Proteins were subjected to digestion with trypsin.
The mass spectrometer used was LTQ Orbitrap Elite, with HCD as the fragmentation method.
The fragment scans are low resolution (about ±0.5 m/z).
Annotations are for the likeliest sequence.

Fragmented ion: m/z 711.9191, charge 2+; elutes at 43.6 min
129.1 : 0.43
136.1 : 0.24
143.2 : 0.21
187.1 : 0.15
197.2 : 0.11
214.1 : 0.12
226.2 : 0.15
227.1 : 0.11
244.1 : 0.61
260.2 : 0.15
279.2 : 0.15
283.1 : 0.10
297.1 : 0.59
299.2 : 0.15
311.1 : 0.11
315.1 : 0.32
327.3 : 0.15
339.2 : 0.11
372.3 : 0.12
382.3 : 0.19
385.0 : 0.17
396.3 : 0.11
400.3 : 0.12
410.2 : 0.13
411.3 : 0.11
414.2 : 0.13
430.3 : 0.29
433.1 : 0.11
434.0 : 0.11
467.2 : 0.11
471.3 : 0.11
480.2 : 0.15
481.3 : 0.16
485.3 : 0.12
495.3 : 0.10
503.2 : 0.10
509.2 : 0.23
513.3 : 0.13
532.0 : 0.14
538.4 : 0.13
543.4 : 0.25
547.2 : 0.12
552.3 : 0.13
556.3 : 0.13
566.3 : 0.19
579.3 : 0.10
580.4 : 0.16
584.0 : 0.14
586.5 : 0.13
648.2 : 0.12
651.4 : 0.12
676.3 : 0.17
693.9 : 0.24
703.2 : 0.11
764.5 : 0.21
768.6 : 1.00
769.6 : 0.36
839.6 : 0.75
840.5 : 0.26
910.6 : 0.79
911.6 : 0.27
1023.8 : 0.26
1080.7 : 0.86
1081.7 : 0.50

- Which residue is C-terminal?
  K, that is, lysine.

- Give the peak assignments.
  768.6 -> y7, 1080.7 -> y11, 910.6 -> y9, 839.6 -> y8, 244.1 -> b3, 1081.7 -> y11 isotope, 129.1 -> y1-H2O, 769.6 -> y7 isotope, 315.1 -> a4, 430.3 -> y4, 911.6 -> y9 isotope, 1023.8 -> y10, 840.5 -> y8 isotope, 543.4 -> y5, 382.3 -> b5-H2O, 566.3 -> b7-H2O, 385.0 -> y7++, 260.2 -> y2, 226.2 -> b3-H2O, 187.1 -> b2, 513.3 -> b6, 556.3 -> a7, 372.3 -> a5, 485.3 -> a6, 400.3 -> b5, 703.2 -> precursor-H2O++, 495.3 -> b6-H2O

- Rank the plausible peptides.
  ADGVGLAAPQIGILK
ID confidence: 99%